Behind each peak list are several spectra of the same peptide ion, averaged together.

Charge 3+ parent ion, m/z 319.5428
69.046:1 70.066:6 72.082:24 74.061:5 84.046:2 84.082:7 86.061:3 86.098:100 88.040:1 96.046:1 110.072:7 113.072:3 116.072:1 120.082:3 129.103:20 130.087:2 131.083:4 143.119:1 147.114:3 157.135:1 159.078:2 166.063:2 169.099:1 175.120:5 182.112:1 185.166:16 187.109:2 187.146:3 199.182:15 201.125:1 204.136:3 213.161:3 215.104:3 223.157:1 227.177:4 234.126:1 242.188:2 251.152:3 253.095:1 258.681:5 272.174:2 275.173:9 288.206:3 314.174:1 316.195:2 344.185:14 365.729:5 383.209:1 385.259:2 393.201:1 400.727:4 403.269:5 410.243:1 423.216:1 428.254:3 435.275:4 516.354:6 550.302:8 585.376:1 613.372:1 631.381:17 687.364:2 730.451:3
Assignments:
- y1, 147.114
- y1 2+, 74.061
- y2, 204.136
- y3, 275.173
- y4, 403.269
- y5, 516.354
- y5 2+, 258.681
- y6, 631.381
- y6 2+, 316.195
- y7, 730.451
- y7 2+, 365.729
- b2, 227.177
- y1-H2O, 129.103
- y1-NH3, 130.087
- y2-NH3, 187.109
- y4-H2O, 385.259
- y6-H2O, 613.372
- a2, 199.182
- internal LV-CO, 185.166
- internal LV, 213.161
- internal VD, 215.104
- internal LK, 242.188
- internal DLKA, 428.254
- V immonium, 72.082
- K-NH3 immonium, 84.082
- L/I immonium, 86.098
- D immonium, 88.040
Sequences that fit:
  LLVDLKAGK, 0.99
Modifications: none | Molecular formula: C44H81N11O12 | Order taken from the database: none

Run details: The biological source of the sample is Escherichia coli. The technique used to fragment the peptides was HCD.